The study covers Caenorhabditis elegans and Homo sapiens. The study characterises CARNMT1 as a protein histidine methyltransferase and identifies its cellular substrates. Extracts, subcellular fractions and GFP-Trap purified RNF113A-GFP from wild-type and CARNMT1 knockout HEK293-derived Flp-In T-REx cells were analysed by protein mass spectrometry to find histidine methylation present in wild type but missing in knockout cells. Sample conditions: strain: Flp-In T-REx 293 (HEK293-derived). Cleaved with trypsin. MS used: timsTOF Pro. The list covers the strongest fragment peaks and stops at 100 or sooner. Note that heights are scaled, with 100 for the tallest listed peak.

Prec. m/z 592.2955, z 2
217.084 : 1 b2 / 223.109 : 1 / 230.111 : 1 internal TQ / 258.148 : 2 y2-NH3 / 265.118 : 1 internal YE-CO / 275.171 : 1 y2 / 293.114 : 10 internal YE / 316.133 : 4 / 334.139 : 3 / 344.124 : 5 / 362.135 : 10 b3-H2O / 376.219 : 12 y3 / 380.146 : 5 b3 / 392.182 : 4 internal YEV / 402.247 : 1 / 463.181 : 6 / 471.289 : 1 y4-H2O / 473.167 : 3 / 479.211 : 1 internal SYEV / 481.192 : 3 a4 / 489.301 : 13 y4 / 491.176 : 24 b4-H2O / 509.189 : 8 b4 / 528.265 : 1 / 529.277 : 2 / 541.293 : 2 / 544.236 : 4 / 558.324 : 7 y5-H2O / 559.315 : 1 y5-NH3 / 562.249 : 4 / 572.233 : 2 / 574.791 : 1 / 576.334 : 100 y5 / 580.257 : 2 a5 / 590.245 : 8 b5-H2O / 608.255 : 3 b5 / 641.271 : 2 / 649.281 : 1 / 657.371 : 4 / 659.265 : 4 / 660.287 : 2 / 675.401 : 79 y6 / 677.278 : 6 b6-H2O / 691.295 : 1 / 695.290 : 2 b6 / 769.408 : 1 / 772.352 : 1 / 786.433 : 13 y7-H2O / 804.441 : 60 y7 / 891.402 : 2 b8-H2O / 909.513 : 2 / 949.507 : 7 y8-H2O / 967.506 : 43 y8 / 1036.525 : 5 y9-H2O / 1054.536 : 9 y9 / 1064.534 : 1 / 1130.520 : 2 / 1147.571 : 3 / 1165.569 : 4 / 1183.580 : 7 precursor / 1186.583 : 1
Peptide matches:
- ESYEVSLTQK (prob. 0.99)
Formula: C51H82N12O20 | Calculated mass: 1182.5768 Da | Precursor mass error: -0.3 ppm | Explained intensity: 87% | Backbone bonds with an ion: 8 of 9 | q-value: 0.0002 | Protein: OCIA domain-containing protein 1 (OCIAD1, Q9NX40) | Species: Homo sapiens | Measured neutral mass: 1182.576 Da | Order taken from the database: Q9-K10